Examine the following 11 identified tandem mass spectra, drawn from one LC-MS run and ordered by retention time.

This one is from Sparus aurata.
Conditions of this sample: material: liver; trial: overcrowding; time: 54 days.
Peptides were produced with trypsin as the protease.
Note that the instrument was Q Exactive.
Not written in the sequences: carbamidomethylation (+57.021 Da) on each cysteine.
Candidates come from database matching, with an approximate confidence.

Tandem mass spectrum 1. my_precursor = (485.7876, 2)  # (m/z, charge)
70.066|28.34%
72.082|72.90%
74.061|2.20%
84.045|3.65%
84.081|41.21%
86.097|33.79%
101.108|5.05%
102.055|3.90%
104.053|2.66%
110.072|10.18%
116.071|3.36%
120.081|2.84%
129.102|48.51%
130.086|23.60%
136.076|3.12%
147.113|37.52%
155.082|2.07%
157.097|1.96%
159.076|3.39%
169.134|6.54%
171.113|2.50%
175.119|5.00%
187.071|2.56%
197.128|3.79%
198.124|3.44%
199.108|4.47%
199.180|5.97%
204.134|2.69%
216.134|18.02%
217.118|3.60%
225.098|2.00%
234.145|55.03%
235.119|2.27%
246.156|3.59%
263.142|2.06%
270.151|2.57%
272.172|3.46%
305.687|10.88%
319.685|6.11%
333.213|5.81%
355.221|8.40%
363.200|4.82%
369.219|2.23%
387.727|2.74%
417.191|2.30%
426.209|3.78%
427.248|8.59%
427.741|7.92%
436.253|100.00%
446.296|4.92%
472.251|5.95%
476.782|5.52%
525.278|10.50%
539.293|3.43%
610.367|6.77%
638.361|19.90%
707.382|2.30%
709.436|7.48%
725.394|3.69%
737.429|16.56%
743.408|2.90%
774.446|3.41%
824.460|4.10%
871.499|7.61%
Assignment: VPGRDIVSK [firm]
Cleavages seen: 6 of 8; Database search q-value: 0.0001; Precursor neutral mass: 969.561 Da; Order not fixed by the main ion series: G3-D5
Annotated peaks:
70.066 P immonium
72.082 V immonium
84.081 K-NH3 immonium
86.097 L/I immonium
101.108 K immonium
129.102 y1-H2O
130.086 y1-NH3
147.113 y1
155.082 PG internal
169.134 a2
197.128 b2
216.134 y2-H2O
217.118 y2-NH3
234.145 y2
263.142 b5++
319.685 b6++
333.213 y3
369.219 b7++
387.727 y7++
426.209 PGRD internal
427.248 y8-H2O++
427.741 y8-NH3++
436.253 y8++
446.296 y4
476.782 parent-H2O++
525.278 b5
539.293 PGRDI internal
610.367 a6
638.361 b6
709.436 a7
737.429 b7
774.446 y7
824.460 b8
871.499 y8

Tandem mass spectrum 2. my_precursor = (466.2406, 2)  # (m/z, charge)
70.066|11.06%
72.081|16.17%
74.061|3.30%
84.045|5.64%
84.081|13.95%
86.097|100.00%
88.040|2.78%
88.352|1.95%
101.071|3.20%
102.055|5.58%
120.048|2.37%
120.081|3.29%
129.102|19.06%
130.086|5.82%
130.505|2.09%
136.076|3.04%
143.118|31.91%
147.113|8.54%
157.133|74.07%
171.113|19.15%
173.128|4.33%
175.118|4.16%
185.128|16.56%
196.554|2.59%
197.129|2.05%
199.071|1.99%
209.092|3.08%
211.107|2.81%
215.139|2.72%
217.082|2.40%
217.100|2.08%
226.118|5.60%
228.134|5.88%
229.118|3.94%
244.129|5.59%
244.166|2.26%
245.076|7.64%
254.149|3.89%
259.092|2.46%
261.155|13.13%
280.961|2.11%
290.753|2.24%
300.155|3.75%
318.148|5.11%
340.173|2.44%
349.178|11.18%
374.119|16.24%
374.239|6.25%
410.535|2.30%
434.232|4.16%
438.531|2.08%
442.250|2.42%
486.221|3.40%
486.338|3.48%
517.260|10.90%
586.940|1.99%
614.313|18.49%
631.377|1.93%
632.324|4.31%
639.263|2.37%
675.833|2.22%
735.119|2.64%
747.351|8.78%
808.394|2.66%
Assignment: ALDEEINK [firm]
Cleavages seen: 5 of 7; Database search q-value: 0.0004; Precursor neutral mass: 930.467 Da; Order not fixed by the main ion series: A1-L2
Annotated peaks:
84.045 E-H2O immonium
84.081 K-NH3 immonium
86.097 L/I immonium
88.040 D immonium
102.055 E immonium
129.102 y1-H2O
130.086 y1-NH3
147.113 y1
157.133 a2
185.128 b2
217.082 DE-CO internal
228.134 IN internal
229.118 LD internal
244.129 y2-NH3
245.076 DE internal
259.092 EE internal
261.155 y2
300.155 b3
374.119 DEE internal
374.239 y3
486.221 EEIN internal
614.313 y5-H2O
632.324 y5
747.351 y6

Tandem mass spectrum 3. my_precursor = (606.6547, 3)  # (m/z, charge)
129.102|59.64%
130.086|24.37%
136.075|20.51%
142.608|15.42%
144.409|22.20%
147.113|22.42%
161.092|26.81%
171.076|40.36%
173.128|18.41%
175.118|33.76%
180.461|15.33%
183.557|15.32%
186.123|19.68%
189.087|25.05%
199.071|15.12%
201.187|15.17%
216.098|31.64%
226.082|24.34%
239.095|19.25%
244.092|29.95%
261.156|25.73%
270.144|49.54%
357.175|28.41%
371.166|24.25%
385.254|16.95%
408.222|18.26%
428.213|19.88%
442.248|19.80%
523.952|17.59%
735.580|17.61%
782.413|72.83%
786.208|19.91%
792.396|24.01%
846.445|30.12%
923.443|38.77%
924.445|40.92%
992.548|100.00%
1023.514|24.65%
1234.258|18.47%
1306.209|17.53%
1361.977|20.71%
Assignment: NELAANNVPLPSGEHKK [good]
Cleavages seen: 6 of 16; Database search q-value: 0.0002; Precursor neutral mass: 1816.942 Da; Order not fixed by the main ion series: N1-E2, A5-V8, P9-L10, P11-K16
Annotated peaks:
129.102 y1-H2O
130.086 y1-NH3
147.113 y1
216.098 a2
226.082 b2-H2O
244.092 b2
357.175 b3
371.166 AANN internal
428.213 b4
782.413 y7
992.548 y9

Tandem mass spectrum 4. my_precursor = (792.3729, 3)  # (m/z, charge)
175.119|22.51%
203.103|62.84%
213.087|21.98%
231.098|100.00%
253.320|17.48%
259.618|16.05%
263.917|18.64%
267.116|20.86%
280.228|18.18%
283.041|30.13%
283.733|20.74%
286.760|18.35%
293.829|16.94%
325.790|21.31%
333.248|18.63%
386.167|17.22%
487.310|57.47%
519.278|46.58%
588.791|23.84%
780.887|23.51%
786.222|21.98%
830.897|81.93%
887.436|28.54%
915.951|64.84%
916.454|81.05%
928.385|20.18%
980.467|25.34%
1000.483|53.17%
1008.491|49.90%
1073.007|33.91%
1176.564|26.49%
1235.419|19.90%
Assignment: TEEGQGLTINAQDETGEDGVRR [good]
Cleavages seen: 7 of 21; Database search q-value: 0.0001; Precursor neutral mass: 2374.097 Da; Order not fixed by the main ion series: T1-E2, G4-Q5, T8-D18, G19-R21
Annotated peaks:
175.119 y1
203.103 a2
213.087 b2-H2O
231.098 b2
487.310 y4
830.897 y15++
887.436 y16++
915.951 y17++
916.454 y17++ 13C
1000.483 y9-H2O
1008.491 y19++
1073.007 y20++

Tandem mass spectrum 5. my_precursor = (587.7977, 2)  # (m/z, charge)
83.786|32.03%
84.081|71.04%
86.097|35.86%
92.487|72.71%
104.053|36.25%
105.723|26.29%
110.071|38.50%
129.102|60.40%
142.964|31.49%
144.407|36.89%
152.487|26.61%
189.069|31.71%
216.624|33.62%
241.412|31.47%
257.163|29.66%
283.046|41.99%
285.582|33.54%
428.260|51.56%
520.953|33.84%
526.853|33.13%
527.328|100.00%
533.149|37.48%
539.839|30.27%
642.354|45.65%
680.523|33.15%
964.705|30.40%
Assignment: MGGSSLDVGVPR [good]
Cleavages seen: 4 of 11; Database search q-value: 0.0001; Precursor neutral mass: 1173.581 Da; Order not fixed by the main ion series: M1-G2, G3-L6, G9-R12
Annotated peaks:
86.097 L/I immonium
104.053 M immonium
189.069 b2
428.260 y4
527.328 y5
642.354 y6

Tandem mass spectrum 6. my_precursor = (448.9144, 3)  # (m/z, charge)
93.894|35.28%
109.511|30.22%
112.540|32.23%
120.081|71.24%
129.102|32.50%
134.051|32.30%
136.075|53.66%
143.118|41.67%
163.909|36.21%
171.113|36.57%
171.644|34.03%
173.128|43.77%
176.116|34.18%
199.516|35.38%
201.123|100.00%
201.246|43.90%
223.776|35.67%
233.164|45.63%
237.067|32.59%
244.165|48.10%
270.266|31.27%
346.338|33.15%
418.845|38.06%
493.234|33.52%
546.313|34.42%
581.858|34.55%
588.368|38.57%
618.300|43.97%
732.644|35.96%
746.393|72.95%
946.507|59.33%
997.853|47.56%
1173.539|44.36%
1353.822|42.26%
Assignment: VADISLAEWGRK [good]
Cleavages seen: 4 of 11; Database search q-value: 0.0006; Precursor neutral mass: 1343.721 Da; Order not fixed by the main ion series: V1-A2, D3-I4, S5-L6, A7-E8, W9-K12
Annotated peaks:
129.102 y1-H2O
143.118 a2
171.113 b2
546.313 y4
746.393 y6
946.507 y8

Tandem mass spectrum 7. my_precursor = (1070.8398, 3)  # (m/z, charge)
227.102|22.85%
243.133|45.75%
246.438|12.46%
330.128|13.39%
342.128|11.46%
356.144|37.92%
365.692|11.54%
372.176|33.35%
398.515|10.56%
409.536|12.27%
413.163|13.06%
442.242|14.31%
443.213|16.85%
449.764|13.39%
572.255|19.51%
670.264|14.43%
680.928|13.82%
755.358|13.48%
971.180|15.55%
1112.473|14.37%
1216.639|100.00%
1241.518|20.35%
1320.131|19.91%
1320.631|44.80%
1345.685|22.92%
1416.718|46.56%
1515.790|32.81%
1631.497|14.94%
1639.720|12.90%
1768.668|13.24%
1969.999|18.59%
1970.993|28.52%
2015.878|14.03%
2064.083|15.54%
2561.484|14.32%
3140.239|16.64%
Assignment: LEEAEPDEAGAEPEEVVAEPETEVVESAKK [good]
Cleavages seen: 10 of 29; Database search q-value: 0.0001; Precursor neutral mass: 3209.498 Da; Order not fixed by the main ion series: L1-E2, P6-A11, P13-V16, P20-K30
Annotated peaks:
227.102 EP internal
243.133 b2
330.128 EEA internal
342.128 EPD internal
356.144 EPE internal
372.176 b3
443.213 b4
572.255 b5
1112.473 b11
1216.639 y11
1241.518 b12
1320.131 y25++
1320.631 y25++ 13C
1345.685 y12
1416.718 y13
1515.790 y14
1969.999 y18
1970.993 y18 13C

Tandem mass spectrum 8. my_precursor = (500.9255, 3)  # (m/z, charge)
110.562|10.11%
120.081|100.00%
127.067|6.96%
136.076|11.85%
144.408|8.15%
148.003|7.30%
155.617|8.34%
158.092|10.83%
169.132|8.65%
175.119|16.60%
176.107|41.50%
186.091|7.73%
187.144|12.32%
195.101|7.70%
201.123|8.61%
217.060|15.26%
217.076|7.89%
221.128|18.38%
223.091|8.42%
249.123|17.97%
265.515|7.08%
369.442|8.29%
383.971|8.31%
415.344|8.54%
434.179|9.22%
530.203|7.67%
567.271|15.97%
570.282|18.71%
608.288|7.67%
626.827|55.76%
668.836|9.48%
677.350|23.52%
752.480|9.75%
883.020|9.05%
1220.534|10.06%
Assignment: FTLSTLRDFGMGR [good]
Cleavages seen: 5 of 12; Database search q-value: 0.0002; Precursor neutral mass: 1499.755 Da; Order not fixed by the main ion series: S4-D8, F9-G12
Annotated peaks:
120.081 F immonium
158.092 y1-NH3
175.119 y1
201.123 LS internal
221.128 a2
249.123 b2
567.271 y5
570.282 y10++
626.827 y11++
668.836 y12-NH3++
677.350 y12++

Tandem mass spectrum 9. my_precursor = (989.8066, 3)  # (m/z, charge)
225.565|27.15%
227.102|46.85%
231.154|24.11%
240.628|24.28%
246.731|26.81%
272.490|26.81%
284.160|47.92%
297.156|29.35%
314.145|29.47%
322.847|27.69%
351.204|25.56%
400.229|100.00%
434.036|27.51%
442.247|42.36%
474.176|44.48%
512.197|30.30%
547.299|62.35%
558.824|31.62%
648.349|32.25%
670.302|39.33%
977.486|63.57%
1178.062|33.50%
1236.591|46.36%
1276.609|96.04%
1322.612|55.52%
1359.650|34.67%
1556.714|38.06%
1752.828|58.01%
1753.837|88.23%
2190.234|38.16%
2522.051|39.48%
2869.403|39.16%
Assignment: ANQCPVPVSYVPVSFSGNSPTMTFPQR [good]
Cleavages seen: 10 of 26; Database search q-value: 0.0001; Precursor neutral mass: 2966.398 Da; Order not fixed by the main ion series: A1-Q3, P5-V6, P7-V11, P12-V13, S14-F15, S16-S19, P20-M22, P25-R27
Annotated peaks:
284.160 PVS internal
314.145 b3
400.229 y3
474.176 b4
547.299 y4
648.349 y5
670.302 b6
977.486 y8
1322.612 y12
1556.714 y14
1752.828 y16
1753.837 y16 13C

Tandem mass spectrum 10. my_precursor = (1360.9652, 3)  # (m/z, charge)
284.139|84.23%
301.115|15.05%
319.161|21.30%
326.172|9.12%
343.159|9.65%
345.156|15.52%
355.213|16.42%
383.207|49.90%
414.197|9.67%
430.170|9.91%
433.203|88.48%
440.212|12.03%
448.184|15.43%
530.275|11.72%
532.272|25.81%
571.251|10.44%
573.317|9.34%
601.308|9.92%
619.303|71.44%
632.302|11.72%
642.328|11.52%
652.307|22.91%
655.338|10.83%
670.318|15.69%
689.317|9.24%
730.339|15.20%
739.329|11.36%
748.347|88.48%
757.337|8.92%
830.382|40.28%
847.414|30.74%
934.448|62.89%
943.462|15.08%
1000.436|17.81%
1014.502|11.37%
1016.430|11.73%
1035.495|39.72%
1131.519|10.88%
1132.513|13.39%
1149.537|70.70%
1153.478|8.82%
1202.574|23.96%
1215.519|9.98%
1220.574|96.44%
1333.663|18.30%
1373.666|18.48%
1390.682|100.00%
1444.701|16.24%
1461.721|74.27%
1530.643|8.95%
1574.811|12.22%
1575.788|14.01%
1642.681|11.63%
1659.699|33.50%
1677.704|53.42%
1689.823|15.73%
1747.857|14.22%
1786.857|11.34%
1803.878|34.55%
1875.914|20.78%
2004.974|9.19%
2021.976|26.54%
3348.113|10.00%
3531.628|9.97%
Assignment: WGTPEVNTDTMQTSEPWVFAGGDIAGLANTSVESVNDGK [firm]
Cleavages seen: 22 of 38; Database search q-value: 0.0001; Precursor neutral mass: 4079.874 Da; Order not fixed by the main ion series: W1-T3, P4-E5, N7-D9, T10-E15, P16-V18, F19-A20, D37-K39
Annotated peaks:
284.139 PW internal
301.115 AGGD internal
319.161 y3
326.172 PEV internal
343.159 EVN internal
345.156 b3
383.207 PWV internal
433.203 y4
440.212 PEVN internal
448.184 MQTS internal
530.275 PWVF internal
532.272 y5
571.251 b5
601.308 PWVFA internal
619.303 y6
642.328 a6
652.307 b6-H2O
670.318 b6
730.339 y7-H2O
748.347 y7
830.382 y8-NH3
847.414 y8
934.448 y9
1000.436 b9
1035.495 y10
1131.519 y11-H2O
1132.513 y11-NH3
1149.537 y11
1220.574 y12
1333.663 y13
1390.682 y14
1444.701 y15-NH3
1461.721 y15
1530.643 b14-H2O
1574.811 y16
1659.699 b15-H2O
1677.704 b15
1689.823 y17
1786.857 y19-NH3
1803.878 y19
2021.976 y21

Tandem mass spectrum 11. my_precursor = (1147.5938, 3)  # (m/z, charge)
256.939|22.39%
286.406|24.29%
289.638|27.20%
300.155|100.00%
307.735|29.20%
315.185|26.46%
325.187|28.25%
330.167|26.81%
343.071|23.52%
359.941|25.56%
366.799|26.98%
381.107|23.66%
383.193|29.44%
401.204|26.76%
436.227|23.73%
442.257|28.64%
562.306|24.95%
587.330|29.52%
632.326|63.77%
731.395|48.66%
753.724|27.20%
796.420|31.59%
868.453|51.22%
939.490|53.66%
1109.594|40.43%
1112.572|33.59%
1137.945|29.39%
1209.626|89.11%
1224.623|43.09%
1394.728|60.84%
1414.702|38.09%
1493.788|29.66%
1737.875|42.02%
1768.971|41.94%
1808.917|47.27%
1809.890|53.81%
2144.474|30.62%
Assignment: LDALTTGFGFPVGAATLADEVGIDVAAHVAEDLGK [good]
Cleavages seen: 12 of 34; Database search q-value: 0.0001; Precursor neutral mass: 3439.760 Da; Order not fixed by the main ion series: L1-A3, L4-F10, P11-L17, D19-E20, G22-I23, V25-A26, A30-K35
Annotated peaks:
300.155 b3
325.187 PVGA internal
401.204 DALT internal
632.326 y6
731.395 y7
868.453 y8
939.490 y9
1109.594 y11
1209.626 y25++
1224.623 y12
1394.728 y14
1493.788 y15
1737.875 y17
1808.917 y18